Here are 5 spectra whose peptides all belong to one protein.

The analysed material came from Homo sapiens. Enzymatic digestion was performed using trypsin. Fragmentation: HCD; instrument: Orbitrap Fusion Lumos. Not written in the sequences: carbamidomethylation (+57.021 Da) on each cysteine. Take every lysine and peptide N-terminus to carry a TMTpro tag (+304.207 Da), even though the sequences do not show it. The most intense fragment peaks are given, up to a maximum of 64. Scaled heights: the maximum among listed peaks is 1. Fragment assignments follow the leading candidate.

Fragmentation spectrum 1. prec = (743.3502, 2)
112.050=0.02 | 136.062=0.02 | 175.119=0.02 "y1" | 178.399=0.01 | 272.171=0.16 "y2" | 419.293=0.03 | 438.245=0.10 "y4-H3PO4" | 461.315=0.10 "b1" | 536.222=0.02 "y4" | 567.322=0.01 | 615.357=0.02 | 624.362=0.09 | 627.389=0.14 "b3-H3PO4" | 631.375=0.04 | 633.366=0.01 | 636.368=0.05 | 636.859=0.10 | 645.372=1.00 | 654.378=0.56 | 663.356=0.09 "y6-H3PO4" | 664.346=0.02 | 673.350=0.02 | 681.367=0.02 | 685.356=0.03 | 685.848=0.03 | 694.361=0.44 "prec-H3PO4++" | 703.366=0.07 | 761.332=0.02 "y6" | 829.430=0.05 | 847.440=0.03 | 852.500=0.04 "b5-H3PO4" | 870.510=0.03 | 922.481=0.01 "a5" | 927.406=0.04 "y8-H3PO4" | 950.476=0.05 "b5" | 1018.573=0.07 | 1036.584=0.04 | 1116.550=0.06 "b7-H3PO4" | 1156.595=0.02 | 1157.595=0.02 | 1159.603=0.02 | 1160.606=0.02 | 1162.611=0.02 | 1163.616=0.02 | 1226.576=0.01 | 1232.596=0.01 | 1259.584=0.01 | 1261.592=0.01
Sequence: RPS[Phospho]PQPS[Phospho]PR
Conf.: confident

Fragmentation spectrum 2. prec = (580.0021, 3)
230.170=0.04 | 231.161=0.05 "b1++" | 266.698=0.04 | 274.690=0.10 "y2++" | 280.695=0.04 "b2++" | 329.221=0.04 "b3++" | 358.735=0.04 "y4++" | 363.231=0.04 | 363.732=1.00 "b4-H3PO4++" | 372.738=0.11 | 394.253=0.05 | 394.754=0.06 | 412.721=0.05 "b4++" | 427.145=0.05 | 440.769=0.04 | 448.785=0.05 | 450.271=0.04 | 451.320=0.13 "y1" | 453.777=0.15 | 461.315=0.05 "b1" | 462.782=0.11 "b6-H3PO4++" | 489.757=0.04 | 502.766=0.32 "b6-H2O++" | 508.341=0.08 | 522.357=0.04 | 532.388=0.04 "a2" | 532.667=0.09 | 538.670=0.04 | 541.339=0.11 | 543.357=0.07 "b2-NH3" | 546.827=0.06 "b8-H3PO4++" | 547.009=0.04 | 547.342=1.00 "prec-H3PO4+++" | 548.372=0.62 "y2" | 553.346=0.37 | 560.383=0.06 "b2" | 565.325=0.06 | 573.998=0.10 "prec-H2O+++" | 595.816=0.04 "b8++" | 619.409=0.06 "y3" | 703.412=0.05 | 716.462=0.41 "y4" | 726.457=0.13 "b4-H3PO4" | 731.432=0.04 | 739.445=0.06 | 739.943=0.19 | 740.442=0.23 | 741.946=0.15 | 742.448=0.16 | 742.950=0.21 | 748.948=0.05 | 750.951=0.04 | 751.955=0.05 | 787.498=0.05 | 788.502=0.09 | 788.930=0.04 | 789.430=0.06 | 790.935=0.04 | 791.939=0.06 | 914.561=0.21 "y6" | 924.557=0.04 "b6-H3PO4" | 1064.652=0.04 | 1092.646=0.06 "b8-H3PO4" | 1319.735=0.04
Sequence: RVPS[Phospho]PTPAPK
Conf.: confident

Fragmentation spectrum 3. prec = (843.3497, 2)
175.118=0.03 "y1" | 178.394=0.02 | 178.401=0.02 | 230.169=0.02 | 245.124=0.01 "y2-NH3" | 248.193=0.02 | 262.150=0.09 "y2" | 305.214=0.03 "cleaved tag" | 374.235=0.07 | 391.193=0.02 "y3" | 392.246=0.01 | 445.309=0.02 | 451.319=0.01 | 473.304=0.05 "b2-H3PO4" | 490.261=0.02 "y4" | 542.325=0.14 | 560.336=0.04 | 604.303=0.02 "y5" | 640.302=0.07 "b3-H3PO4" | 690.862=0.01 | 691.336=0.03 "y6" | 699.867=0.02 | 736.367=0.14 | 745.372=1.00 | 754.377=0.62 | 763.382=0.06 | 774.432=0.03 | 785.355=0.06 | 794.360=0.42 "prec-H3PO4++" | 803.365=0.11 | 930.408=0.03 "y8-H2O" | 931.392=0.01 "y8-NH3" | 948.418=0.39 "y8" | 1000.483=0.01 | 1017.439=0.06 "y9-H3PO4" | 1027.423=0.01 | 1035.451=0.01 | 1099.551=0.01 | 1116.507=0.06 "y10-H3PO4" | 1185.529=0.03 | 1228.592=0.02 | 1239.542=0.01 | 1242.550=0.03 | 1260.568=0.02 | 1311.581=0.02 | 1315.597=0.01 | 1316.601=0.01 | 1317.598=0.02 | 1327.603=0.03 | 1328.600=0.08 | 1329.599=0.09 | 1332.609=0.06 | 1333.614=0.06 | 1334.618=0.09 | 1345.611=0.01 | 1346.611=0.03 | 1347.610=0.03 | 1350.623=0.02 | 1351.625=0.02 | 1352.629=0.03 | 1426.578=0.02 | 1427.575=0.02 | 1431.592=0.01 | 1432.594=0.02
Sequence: S[Phospho]VS[Phospho]PCSNVESR
Conf.: confident

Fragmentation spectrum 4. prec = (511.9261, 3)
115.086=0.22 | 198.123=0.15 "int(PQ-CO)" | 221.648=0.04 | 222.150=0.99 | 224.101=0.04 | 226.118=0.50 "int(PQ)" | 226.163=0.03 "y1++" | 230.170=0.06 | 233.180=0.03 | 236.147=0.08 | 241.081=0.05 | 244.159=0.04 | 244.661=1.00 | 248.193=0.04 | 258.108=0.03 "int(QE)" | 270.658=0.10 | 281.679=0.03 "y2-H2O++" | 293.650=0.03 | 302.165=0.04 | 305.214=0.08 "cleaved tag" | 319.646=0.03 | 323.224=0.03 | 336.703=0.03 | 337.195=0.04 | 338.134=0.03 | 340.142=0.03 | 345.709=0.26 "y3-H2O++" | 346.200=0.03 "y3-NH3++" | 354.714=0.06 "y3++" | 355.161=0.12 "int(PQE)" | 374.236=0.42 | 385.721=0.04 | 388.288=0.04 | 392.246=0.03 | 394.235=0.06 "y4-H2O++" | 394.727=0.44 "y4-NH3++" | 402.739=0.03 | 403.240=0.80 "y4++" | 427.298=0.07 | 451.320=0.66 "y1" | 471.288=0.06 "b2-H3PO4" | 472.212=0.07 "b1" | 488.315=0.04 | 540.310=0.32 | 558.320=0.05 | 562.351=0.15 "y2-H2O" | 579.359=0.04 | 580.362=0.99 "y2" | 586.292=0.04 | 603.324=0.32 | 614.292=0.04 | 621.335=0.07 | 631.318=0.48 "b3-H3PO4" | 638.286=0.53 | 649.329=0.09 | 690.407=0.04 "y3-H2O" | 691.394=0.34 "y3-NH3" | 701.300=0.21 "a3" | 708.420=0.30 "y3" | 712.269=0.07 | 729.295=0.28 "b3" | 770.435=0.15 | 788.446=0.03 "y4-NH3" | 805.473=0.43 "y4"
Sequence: S[Phospho]PCPQEK
Conf.: confident

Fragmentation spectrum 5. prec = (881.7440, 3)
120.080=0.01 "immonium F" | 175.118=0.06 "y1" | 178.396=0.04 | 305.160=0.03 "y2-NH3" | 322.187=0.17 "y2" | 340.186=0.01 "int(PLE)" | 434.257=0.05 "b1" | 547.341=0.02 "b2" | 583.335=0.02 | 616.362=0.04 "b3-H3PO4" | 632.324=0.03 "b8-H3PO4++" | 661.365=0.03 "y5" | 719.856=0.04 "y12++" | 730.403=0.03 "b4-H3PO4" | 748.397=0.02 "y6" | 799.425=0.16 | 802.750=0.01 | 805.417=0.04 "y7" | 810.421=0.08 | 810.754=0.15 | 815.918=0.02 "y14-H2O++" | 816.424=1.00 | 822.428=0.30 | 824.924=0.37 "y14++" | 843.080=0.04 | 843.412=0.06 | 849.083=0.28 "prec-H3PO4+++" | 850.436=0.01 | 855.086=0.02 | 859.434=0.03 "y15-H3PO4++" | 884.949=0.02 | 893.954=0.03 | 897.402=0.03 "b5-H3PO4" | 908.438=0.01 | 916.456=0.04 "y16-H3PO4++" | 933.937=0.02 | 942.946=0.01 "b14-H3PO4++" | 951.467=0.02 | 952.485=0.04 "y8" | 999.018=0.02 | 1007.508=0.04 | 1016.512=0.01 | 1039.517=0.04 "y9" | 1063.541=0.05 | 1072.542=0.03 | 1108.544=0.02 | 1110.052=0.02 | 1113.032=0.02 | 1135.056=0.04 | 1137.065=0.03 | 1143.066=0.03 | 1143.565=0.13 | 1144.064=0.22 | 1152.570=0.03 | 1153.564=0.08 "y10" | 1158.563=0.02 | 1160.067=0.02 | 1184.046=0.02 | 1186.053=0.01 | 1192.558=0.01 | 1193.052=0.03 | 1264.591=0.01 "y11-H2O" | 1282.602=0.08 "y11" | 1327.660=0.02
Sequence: ELS[Phospho]NS[Phospho]PLRENSFGSPLEFR
Conf.: confident

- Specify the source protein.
  Serine/arginine repetitive matrix protein 2 (SRRM2, Q9UQ35).